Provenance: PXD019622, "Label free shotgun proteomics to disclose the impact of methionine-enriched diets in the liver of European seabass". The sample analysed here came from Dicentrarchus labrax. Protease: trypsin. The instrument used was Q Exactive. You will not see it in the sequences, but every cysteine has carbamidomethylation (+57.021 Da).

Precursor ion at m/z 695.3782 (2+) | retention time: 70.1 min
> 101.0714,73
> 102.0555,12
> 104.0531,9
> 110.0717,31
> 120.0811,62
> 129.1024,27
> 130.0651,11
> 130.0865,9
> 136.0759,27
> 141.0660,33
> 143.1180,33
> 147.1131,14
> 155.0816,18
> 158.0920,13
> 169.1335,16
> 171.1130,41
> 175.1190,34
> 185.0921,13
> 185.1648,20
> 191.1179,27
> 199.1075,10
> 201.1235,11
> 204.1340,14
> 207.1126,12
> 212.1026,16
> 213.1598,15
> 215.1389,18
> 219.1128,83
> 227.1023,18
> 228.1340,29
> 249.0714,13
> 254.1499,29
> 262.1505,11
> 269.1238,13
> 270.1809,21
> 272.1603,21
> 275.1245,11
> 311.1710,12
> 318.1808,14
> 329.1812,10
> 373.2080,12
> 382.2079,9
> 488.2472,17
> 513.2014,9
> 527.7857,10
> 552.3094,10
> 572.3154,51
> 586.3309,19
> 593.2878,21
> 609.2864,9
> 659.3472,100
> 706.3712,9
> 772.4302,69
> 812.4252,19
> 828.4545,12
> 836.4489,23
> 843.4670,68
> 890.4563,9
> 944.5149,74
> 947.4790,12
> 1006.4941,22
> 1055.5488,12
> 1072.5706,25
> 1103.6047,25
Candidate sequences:
1. FAVQTAISPVSGGR 0.99
PTMs: none
Formula: C61H100N18O19
Backbone bonds with an ion: 8 of 13
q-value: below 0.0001
Organism: Dicentrarchus labrax
Precursor neutral mass: 1388.742 Da
Residues the ladder does not order: F1-A2, P9-G13
Assigned peaks:
y(1)+	175.12
y(6)+	572.32
y(7)+	659.35
y(8)+	772.43
y(9)+	843.47
y(10)+	944.51
y(11)+	1072.57
y(12)++	586.33
b(2)+	219.11
b(3)+	318.18
y(1)-NH3+	158.09
y(11)-NH3+	1055.55
y(11)-H2O++	527.79
a(2)+	191.12
internal AV-CO	143.12
internal AV	171.11
internal SP	185.09
internal IS	201.12
internal VQ	228.13
internal AIS-H2O	254.15
internal AIS	272.16
internal VQT-H2O	311.17
internal VQT	329.18
internal TAIS	373.21
imm. Q	101.07
imm. F	120.08